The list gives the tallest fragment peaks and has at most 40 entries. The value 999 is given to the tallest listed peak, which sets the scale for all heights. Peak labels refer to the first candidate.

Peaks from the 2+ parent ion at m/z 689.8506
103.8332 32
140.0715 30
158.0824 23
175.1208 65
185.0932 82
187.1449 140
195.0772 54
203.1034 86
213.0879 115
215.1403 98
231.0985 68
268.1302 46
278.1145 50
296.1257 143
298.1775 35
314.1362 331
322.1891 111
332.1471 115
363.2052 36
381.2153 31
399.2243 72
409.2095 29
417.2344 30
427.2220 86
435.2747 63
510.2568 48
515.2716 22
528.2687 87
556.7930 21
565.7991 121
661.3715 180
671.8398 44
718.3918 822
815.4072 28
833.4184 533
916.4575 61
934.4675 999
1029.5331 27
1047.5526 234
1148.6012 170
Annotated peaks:
ion	m/z
y1 +R	175.12
y2 +F	322.19
y3 +I	435.27
y5 +PE	661.37
y6 +G	718.39
y7 +D	833.42
y8 +T	934.47
y9 +L	1047.55
y10 +T	1148.60
b2 +ET	231.10
b3 +T	332.15
y7-H2O	815.41
y8-H2O	916.46
y9-H2O	1029.53
y9-H2O(2+)	515.27
y10-H2O(2+)	565.80
b2-H2O	213.09
b3-H2O	314.14
b4-H2O	427.22
b5-H2O	528.27
a2	203.10
internal-TL-CO	187.14
internal-TL	215.14
internal-TTLT	417.23
Possible peptides:
1) ETTLTDGPEIFR (99%)
Mods: none; Elemental formula: C60H95N15O22; Mass error: +6.6 ppm; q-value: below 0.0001; From protein: Branched-chain-amino-acid aminotransferase (ilvE, A0A8S0WG78); Protein's organism: Acididesulfobacillus acetoxydans

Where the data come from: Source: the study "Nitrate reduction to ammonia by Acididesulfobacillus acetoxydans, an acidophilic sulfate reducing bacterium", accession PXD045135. Derived from Acididesulfobacillus acetoxydans. Recorded for this sample: strain: DSM 29876; material: cells; medium: anoxic basal medium with glycerol and yeast extract; time: mid-exponential phase; treatment: nitrate as electron acceptor (20 mM nitrate). Cleavage enzyme: trypsin. Fragmentation was carried out by HCD, with Orbitrap Exploris 480 as the instrument.